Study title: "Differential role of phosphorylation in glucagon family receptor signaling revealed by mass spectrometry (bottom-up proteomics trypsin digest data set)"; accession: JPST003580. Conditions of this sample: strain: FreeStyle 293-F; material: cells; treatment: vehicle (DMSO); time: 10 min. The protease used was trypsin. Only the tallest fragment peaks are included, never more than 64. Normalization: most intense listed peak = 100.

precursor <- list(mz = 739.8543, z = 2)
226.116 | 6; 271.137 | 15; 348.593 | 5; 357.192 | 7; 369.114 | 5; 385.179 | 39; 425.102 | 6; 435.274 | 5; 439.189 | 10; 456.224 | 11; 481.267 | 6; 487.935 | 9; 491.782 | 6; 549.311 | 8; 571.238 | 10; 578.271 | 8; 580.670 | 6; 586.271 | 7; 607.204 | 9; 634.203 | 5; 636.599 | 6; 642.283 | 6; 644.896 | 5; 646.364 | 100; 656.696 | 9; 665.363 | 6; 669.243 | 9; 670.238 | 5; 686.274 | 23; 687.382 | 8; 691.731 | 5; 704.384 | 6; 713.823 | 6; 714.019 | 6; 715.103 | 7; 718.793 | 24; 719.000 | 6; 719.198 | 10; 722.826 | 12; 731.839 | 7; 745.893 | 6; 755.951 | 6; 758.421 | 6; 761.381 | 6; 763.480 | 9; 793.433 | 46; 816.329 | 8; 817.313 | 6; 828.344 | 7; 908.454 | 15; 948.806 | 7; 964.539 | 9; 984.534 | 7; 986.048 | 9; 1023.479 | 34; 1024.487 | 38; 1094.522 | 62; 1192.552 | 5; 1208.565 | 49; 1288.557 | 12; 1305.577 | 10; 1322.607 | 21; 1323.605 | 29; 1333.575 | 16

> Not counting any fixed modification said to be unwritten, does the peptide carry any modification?
Yes - carbamidomethylation on the N-terminus.

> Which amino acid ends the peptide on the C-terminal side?
That is arginine (R).

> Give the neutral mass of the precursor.
1477.694 Da. Working: subtract the proton mass 1.00728 from the m/z, then multiply by 2.

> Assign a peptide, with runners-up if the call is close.
[Carbamidomethyl]-VNNADDFPNLFR
Posterior probability: 85%

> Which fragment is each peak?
[(435.274, "y3"), (549.311, "y4"), (646.364, "y5"), (793.433, "y6"), (908.454, "y7"), (1023.479, "y8"), (1094.522, "y9"), (1208.565, "y10"), (1322.607, "y11"), (271.137, "b2"), (385.179, "b3"), (456.224, "b4"), (571.238, "b5"), (686.274, "b6"), (1305.577, "y11-NH3"), (439.189, "b4-NH3"), (669.243, "b6-NH3"), (816.329, "b7-NH3"), (357.192, "a3"), (1024.487, "y8 isotope"), (1323.605, "y11 isotope")]

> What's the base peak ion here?
m/z 646.364 represents y5, namely the last 5 residues (PNLFR), charge 1+.

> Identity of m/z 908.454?
m/z 908.454 represents y7, namely the last 7 residues (DFPNLFR), charge 1+.

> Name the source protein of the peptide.
Acetyl-CoA carboxylase 1 (ACACA, Q13085), residues 324 to 335.